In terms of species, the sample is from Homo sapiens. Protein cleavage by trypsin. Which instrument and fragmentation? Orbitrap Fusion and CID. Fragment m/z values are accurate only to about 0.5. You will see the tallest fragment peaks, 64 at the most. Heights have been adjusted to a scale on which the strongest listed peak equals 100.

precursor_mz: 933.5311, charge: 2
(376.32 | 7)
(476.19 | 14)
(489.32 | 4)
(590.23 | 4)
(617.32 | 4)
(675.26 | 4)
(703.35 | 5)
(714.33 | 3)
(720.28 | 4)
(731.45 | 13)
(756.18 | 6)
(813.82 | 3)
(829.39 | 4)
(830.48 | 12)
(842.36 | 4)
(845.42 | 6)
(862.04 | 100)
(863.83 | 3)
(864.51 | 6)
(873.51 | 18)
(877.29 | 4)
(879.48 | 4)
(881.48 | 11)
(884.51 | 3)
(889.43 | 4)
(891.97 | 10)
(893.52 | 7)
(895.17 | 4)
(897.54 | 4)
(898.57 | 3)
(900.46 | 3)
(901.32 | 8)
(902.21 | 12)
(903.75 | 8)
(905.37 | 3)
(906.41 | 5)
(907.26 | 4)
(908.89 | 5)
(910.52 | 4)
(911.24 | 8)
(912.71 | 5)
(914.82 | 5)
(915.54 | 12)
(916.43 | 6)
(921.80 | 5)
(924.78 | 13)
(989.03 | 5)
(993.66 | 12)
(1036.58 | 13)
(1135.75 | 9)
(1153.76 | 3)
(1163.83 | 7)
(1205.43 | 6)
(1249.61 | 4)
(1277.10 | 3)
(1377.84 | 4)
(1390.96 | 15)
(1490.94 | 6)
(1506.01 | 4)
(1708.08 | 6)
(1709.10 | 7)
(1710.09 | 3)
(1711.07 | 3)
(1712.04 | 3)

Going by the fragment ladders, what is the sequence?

The precursor appears at m/z 933.5311 with charge 2+; its neutral mass is 1865.048 Da.

y series, read from the C-terminus, beginning at water plus a proton (19.018):
y1 376.32: +357.30 = K(+229.16)
y2 489.32: +113.00 = L/I
y3 617.32: +128.00 = Q
y4 731.45: +114.13 = N
y5 830.48: +99.03 = V
y6 993.66: +163.18 = Y
y? 1163.83: +170.17 = a gap (could be A + V, or G + L/I, in either order)
y? 1390.96: +227.13 = a gap (could be A + R, or L/I + N, or Q + V, in either order)
y? 1506.01: +115.05 = D
Last y ion to whole peptide (MH+): 360.04 = M with the terminal +229.16

b-ion series, N-terminus onward, starting at 1.007 (a proton):
b2 476.19: +475.18 = a gap (could be D + M, or F + V, or M(+15.99) + V, after taking off the terminal +229.16, in either order)
b3 590.23: +114.04 = N
b4 703.35: +113.12 = L/I
b? 873.51: +170.16 = a gap (could be A + V, or G + L/I, in either order)
b? 1036.58: +163.07 = Y
b? 1135.75: +99.17 = V
b? 1249.61: +113.86 = N
b? 1377.84: +128.23 = Q
b? 1490.94: +113.10 = L/I
From: last b ion; to: whole peptide (MH+ - H2O); difference: 357.10 = K(+229.16)

Together the steps give (+229.16)-MDNL[gap 170.16]YVNQLK(+229.16), with each open stretch written as its mass. Any L could be I.

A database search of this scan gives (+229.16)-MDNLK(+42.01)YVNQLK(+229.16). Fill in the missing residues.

Gap 170.16 -> K(+42.01) (170.106)
Peptide mass: 1865.049 Da (calculated).

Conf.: 99%
Fragment assignments: y1 +K(+229.16) (376.32), y2 +L (489.32), y3 +Q (617.32), y4 +N (731.45), y5 +V (830.48), y6 +Y (993.66), y7 +K(+42.01) (1163.83), y9 +NL (1390.96), y10 +D (1506.01), b2 +(+229.16)-MD (476.19), b3 +N (590.23), b4 +L (703.35), b5 +K(+42.01) (873.51), b6 +Y (1036.58), b7 +V (1135.75), b8 +N (1249.61), b9 +Q (1377.84), b10 +L (1490.94), precursor-H2O²⁺ (924.78)